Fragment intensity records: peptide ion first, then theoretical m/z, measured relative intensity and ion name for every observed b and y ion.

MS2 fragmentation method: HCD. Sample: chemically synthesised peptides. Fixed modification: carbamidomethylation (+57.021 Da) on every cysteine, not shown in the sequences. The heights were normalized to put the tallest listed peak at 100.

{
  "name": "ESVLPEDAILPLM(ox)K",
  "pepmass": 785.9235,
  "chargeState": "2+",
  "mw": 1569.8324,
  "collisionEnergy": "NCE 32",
  "productMz": [504.285, 1142.613, 316.150, 571.810, 617.369, 217.082, 294.148, 916.517, 628.352, 730.453, 801.490, 1045.560, 429.234, 1255.697, 407.232, 147.113, 841.394, 954.478],
  "rel_int": [100, 66, 58, 27, 25, 14, 11, 11, 7, 7, 6, 6, 5, 5, 3, 2, 1, 1],
  "annotation": ["y4", "y10", "b3", "y10++", "y5", "b2", "y2", "y8", "y11++", "y6", "y7", "y9", "b4", "y11", "y3", "y1", "b8", "b9"]
}

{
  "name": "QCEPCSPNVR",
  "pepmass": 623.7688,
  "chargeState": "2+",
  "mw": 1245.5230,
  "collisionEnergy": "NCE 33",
  "productMz": [829.398, 415.203, 485.283, 958.441, 572.315, 732.346, 289.096, 418.139, 175.119, 1118.472, 274.187, 366.677],
  "rel_int": [100, 39, 26, 22, 20, 13, 11, 8, 7, 4, 2, 1],
  "annotation": ["y7", "y7++", "y4", "y8", "y5", "y6", "b2", "b3", "y1", "y9", "y2", "y6++"]
}

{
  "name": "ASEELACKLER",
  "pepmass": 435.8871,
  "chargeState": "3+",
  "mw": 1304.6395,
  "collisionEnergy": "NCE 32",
  "productMz": [776.408, 175.119, 705.371, 445.250, 388.708, 617.808, 417.246, 545.341, 509.771, 574.292, 889.492, 159.076, 353.189, 304.162, 1018.535, 530.246, 273.174, 417.162],
  "rel_int": [100, 96, 79, 57, 54, 54, 50, 47, 46, 41, 38, 35, 35, 24, 13, 4, 3, 3],
  "annotation": ["y6", "y1", "y5", "y7++", "y6++", "y10++", "y3", "y4", "y8++", "y9++", "y7", "b2", "y5++", "y2", "y8", "b5", "y4++", "b4"]
}

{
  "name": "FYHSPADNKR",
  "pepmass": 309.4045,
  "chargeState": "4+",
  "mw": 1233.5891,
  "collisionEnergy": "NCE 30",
  "productMz": [175.119, 209.132, 603.321, 303.214, 350.690, 532.284, 417.257, 448.198, 700.374, 308.826, 394.206, 302.164, 535.230, 224.603, 266.646, 787.406, 462.736],
  "rel_int": [100, 86, 72, 70, 66, 54, 51, 26, 23, 21, 21, 8, 7, 6, 6, 6, 5],
  "annotation": ["y1", "y3++", "y5", "y2", "y6++", "y4", "y3", "b3", "y6", "y8+++", "y7++", "y5++", "b4", "b3++", "y4++", "y7", "y8++"]
}

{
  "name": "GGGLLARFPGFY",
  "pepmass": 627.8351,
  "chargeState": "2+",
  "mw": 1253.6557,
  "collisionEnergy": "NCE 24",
  "productMz": [857.430, 537.298, 483.224, 970.515, 772.446, 285.156, 182.081, 786.393, 398.240, 1073.589, 926.521, 329.150, 625.378, 630.292, 469.277, 463.764, 485.761, 172.072, 435.253, 542.303, 313.193, 570.814, 386.171, 386.727, 599.324, 869.499, 115.050],
  "rel_int": [100, 86, 79, 75, 73, 68, 59, 36, 35, 34, 32, 30, 28, 22, 14, 13, 10, 8, 8, 6, 3, 3, 2, 2, 2, 2, 1],
  "annotation": ["y7", "b11++", "y4", "y8", "b8", "b4", "y1", "y6", "b5", "b11", "b10", "y2", "b7", "y5", "b6", "b10++", "y8++", "b3", "b9++", "y9++", "b7++", "y10++", "y3", "b8++", "y11++", "b9", "b2"]
}

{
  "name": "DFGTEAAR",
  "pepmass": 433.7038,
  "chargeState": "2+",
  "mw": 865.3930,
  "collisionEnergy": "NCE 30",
  "productMz": [604.305, 446.236, 317.193, 547.283, 263.103, 175.119, 320.124, 246.156],
  "rel_int": [100, 16, 13, 13, 12, 9, 4, 2],
  "annotation": ["y6", "y4", "y3", "y5", "b2", "y1", "b3", "y2"]
}

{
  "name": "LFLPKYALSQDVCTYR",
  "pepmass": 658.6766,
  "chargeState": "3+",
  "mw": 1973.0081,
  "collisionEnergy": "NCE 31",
  "productMz": [261.160, 599.261, 813.356, 698.329, 1028.447, 800.893, 941.415, 1375.631, 1212.568, 857.435, 439.230, 1141.531, 833.492, 175.119, 752.367, 374.244, 338.182, 946.576, 300.134, 1276.694, 930.969, 1503.726, 762.455, 514.727],
  "rel_int": [100, 85, 67, 47, 47, 43, 30, 25, 23, 22, 19, 18, 16, 15, 11, 10, 9, 7, 6, 6, 4, 4, 3, 2],
  "annotation": ["b2", "y4", "y6", "y5", "y8", "y13++", "y7", "y11", "y10", "y14++", "y3", "y9", "b7", "y1", "y12++", "b3", "y2", "b8", "y4++", "b11", "y15++", "y12", "b6", "y8++"]
}